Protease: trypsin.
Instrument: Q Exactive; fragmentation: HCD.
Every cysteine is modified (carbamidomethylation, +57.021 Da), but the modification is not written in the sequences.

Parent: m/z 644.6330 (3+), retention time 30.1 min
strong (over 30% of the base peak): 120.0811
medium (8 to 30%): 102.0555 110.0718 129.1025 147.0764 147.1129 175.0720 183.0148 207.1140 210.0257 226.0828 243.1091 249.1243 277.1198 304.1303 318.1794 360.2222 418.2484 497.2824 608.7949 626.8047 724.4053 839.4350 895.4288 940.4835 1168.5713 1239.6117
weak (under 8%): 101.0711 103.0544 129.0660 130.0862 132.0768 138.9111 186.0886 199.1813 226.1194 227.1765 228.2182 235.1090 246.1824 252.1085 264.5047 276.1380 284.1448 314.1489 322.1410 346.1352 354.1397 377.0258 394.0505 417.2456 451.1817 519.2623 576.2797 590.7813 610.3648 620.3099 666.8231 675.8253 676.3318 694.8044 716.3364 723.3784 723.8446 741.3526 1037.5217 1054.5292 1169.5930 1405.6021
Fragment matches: imm Q 101.0711; imm E 102.0555; imm H 110.0718; imm F 120.0811; y1-H2O 129.1025; y1-NH3 130.0862; a2 147.0764; y1 147.1129; b2 175.0720; internal AN 186.0886; internal SF-CO 207.1140; internal SF 235.1090; internal NQ 243.1091; y2 246.1824; internal FE-CO 249.1243; internal HN 252.1085; internal FE 277.1198; b3-H2O 304.1303; b3 322.1410; y3 360.2222; b4 451.1817; y4 497.2824; y9-NH3++ 519.2623; y10-NH3++ 576.2797; y5 610.3648; y11++ 620.3099; y12-NH3++ 675.8253; y12-NH3++ isotope 676.3318; y6 724.4053; y13++ 741.3526; y7 839.4350; y8 940.4835; y9-NH3 1037.5217; y9 1054.5292; y10 1168.5713; y11 1239.6117
Candidate: SSFENQANNTDNIHNVK, 0.99
Modified residues: none
Mass error: +0.1 ppm
Bond coverage: 14 of 16
Observed mass: 1930.877 Da
Order not fixed by the main ion series: N5-Q6